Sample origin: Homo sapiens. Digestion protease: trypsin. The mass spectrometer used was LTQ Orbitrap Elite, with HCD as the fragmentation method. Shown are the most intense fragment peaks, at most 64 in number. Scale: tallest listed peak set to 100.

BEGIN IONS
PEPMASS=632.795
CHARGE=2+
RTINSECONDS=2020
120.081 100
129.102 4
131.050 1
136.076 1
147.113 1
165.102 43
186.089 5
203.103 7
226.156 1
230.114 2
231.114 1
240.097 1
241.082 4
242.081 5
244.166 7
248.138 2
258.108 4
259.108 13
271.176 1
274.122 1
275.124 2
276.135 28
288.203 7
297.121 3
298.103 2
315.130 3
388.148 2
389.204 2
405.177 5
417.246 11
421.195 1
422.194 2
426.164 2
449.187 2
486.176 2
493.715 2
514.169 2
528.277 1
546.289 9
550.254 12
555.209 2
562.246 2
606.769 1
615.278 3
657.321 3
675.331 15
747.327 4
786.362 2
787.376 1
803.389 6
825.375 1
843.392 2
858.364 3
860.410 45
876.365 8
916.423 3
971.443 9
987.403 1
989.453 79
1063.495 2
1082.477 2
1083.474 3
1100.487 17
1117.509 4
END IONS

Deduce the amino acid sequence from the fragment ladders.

Converting the precursor at m/z 632.795 (2+) to neutral mass gives 1263.575 Da.

The y ions, taken from the C-terminus, build up from water plus a proton (19.018):
y2 288.203: +269.185 = possibly L/I + R
y3 417.246: +129.043 = E
y4 546.289: +129.043 = E
y5 675.331: +129.042 = E
y6 803.389: +128.058 = Q
y7 860.410: +57.021 = G
y8 989.453: +129.043 = E
y9 1117.509: +128.056 = Q
From the final y ion to the full peptide (MH+): 147.07 = F

Stepping through the b ions from the N-terminus, beginning from a proton (1.007):
b2 276.135: +275.128 = possibly F + Q, or K + M(+15.99)
b3 405.177: +129.042 = E

Together the steps give FQEGQEEE<gap 269.185>, with each open stretch written as its mass.

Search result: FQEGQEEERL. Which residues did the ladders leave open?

RL weighs 269.185, for the gap of 269.185.
The whole peptide comes to 1263.573 Da, against 1263.575 measured.

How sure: 99%
Identified fragments: imm(F) = 120.081, y8 = 989.453, y7 = 860.410, b2 = 276.135, y9-NH3 = 1100.487, y5 = 675.331, b2-NH3 = 259.108, y9-H2O(2+) = 550.254, y3 = 417.246, y4 = 546.289, y8-H2O = 971.443, y2 = 288.203, y6 = 803.389, internal-GQ = 186.089, b3 = 405.177, internal-QE = 258.108, y9 = 1117.509, internal-QEG-H2O = 297.121, internal-QEG = 315.130, y5-H2O = 657.321, y7-NH3 = 843.392, b3-NH3 = 388.148, internal-QE-CO = 230.114, y6-NH3 = 786.362, a2 = 248.138, y7-NH3(2+) = 422.194, y2-NH3 = 271.176, internal-QE-H2O = 240.097, y4-H2O = 528.277